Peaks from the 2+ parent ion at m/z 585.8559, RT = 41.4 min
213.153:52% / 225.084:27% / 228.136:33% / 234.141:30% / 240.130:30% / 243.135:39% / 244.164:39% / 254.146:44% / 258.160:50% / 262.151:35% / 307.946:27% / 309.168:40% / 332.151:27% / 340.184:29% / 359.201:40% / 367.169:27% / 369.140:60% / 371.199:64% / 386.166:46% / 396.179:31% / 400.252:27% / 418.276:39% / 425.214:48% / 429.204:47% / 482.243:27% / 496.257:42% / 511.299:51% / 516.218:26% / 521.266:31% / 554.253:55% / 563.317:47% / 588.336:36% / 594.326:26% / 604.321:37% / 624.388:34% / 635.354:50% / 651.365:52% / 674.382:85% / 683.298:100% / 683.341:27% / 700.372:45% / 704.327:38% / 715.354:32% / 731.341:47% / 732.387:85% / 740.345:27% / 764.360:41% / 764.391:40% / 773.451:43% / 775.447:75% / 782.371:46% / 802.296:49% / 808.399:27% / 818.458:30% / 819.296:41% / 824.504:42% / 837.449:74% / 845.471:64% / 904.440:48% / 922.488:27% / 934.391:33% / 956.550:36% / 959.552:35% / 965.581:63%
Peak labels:
234.141  y2+
604.321  y5+
732.387  y6+
845.471  y7+
824.504  b7+
715.354  y6-NH3+
Leading candidate: VLLIQEQLSK (prob. 0.90)
Modifications: none
Calculated mass: 1169.7020 Da
Mass error: -4.0 ppm
Share of listed intensity explained: 11%
Bond coverage: 5 of 9
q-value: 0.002
Protein: DNA-directed RNA polymerase III subunit 2 (NRPC2, F4KD38)
Residues: 186-195
Species: Arabidopsis thaliana
Probably co-isolated: KRPELISFVEESYR, 3+, precursor 584.98. Ions: y3+ 425.214, b4+ 511.299, y4+ 554.253, y5+ 683.298, y6+ 782.371

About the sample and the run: The sample was obtained from Arabidopsis thaliana. Sample conditions: extract: IgG bead affinity purification, in-gel tryptic digest. Protein cleavage by trypsin. Measurements were performed with maXis as the instrument.